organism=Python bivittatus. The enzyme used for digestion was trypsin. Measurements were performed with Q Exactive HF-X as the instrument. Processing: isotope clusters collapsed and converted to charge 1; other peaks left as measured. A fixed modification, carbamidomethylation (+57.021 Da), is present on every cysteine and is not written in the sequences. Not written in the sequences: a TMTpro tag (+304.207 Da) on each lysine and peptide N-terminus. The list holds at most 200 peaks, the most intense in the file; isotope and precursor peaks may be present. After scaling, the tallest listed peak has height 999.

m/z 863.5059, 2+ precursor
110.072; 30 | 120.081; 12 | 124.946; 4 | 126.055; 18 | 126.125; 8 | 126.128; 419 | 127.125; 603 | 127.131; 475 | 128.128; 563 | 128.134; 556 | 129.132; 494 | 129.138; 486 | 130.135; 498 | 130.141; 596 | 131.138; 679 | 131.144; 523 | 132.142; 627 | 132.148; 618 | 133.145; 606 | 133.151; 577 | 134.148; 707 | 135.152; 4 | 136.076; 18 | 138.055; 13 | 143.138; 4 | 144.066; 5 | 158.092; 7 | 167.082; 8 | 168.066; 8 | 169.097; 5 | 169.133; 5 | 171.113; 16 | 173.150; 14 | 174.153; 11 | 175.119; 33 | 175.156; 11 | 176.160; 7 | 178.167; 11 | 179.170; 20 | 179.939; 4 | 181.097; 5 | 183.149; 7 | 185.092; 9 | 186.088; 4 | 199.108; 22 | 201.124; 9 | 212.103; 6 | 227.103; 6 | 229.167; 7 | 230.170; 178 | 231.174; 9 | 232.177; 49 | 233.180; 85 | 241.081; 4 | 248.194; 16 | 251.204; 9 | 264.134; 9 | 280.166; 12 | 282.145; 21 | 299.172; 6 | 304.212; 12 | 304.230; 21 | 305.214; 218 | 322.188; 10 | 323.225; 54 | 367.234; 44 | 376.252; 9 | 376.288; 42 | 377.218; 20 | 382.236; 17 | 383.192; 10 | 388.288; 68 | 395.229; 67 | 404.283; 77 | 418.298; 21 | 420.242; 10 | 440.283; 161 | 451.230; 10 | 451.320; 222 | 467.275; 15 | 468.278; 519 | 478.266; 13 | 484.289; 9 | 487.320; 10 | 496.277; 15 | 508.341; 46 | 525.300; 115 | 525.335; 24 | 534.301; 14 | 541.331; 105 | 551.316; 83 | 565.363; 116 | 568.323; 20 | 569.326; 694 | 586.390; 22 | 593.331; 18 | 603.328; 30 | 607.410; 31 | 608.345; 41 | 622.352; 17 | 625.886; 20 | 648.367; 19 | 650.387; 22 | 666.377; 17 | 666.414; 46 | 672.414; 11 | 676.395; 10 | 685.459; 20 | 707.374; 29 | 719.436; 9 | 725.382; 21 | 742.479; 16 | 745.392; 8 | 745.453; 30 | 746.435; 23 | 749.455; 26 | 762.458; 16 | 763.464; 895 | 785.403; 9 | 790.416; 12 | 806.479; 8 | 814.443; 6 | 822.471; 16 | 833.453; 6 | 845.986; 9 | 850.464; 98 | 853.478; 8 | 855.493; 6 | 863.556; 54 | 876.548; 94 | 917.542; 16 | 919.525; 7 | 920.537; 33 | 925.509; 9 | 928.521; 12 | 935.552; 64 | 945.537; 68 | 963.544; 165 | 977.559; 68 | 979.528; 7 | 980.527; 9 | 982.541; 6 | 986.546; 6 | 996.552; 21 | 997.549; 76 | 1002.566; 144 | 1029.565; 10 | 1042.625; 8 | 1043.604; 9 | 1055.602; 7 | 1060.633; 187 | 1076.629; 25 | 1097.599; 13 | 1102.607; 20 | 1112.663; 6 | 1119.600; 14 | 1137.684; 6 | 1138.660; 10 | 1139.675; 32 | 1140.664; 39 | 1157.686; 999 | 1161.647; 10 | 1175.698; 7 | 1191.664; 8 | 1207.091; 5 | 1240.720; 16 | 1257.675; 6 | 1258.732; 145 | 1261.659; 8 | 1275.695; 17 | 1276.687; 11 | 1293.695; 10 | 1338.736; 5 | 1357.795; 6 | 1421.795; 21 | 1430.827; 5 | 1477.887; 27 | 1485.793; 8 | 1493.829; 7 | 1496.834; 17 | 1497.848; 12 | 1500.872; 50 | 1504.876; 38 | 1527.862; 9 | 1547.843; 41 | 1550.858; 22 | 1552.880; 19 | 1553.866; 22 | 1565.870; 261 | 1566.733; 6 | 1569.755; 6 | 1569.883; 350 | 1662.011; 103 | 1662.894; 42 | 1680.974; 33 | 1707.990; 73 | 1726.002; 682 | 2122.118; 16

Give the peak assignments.
y1 +K (451.320), y2 +N (565.363), y3 +T (666.414), y4 +P (763.464), y5 +L (876.548), y7 +PS (1060.633), y8 +P (1157.686), y9 +T (1258.732), b1 +Y (468.278), b2 +T (569.326), b3 +P (666.377), b5 +PS (850.464), b6 +L (963.544), b8 +PT (1161.647), b9 +N (1275.695), y4-18 (745.453), y4-17 (746.435), y7-18 (1042.625), y7-17 (1043.604), y8-18 (1139.675), y8-17 (1140.664), y9-18 (1240.720), b2-18 (551.316), b3-18 (648.367), b6-18 (945.537), b9-18 (1257.675), a1 (440.283), a2 (541.331), a5 (822.471), a6 (935.552), p (1726.002), internal PS-18 (167.082), internal TP-28 (171.113), internal TP-18 (181.097), internal PS (185.092), internal TP (199.108), internal SL (201.124), internal PPS-18 (264.134), internal PPS (282.145), internal TPPS (383.192), internal PPSL (395.229), internal PSLPT (496.277), internal PPSLPT (593.331), immonium Y (136.076), tag ion (305.214), tag reporter (126.125), tag reporter (126.128), tag reporter (127.125), tag reporter (127.131), tag reporter (128.128), tag reporter (128.134), tag reporter (129.132), tag reporter (129.138), tag reporter (130.135), tag reporter (130.141), tag reporter (131.138), tag reporter (131.144), tag reporter (132.142), tag reporter (132.148), tag reporter (133.145), tag reporter (133.151), tag reporter (134.148), tag reporter (135.152)

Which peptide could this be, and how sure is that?
YTPPSLPTNK, 99%

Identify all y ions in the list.
y1, y2, y3, y4, y5, y7, y8 and y9.